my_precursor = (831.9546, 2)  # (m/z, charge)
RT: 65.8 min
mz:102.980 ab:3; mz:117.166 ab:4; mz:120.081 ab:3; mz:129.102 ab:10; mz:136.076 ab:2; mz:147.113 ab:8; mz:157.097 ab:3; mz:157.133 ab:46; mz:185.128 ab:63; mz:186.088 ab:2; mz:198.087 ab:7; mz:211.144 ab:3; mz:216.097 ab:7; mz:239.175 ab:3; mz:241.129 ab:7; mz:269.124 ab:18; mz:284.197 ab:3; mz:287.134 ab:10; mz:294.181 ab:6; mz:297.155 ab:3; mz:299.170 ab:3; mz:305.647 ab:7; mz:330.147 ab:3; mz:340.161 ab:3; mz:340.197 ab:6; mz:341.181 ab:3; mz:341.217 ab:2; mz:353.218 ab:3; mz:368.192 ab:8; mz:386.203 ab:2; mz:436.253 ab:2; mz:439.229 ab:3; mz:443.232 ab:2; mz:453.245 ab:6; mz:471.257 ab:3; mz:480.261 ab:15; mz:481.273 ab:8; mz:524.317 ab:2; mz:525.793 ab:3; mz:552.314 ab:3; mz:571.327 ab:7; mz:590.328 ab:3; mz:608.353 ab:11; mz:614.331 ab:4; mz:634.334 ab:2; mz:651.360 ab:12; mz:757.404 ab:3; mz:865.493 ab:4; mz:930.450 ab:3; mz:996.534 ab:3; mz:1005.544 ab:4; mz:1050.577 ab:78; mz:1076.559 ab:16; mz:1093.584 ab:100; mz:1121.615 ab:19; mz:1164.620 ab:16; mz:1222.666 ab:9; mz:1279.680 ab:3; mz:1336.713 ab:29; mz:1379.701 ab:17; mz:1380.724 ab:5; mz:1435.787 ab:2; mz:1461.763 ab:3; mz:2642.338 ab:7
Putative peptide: ALVGGTAPMTIK[Carbamyl]WFK
Estimated probability: 90%
Share of listed intensity explained: 57% | Backbone bonds with an ion: 11 of 14 | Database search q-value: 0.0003 | Observed mass: 1661.895 Da
What each peak is: 120.081 immonium F | 129.102 y1-H2O | 147.113 y1 | 157.097 int(VG) | 157.133 a2 | 185.128 b2 | 198.087 int(GGT-H2O) | 216.097 int(GGT) | 284.197 b3 | 287.134 int(GGTA) | 294.181 y2 | 330.147 int(PMT) | 341.217 b4 | 443.232 int(PMTI) | 480.261 y3 | 481.273 b6-H2O | 552.314 b7-H2O | 614.331 int(PMTIK[Carbamyl]) | 634.334 y4-NH3 | 651.360 y4 | 865.493 y6 | 996.534 y7 | 1076.559 y8-NH3 | 1093.584 y8 | 1164.620 y9 | 1379.701 y12 | 1461.763 y13-NH3

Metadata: The analysed material came from Mus musculus. Conditions of this sample: genotype: PABPN1 knockdown (shRNA); extract: acetyl-lysine peptide enrichment. The digestion used trypsin. The experiment used Q Exactive as its mass spectrometer.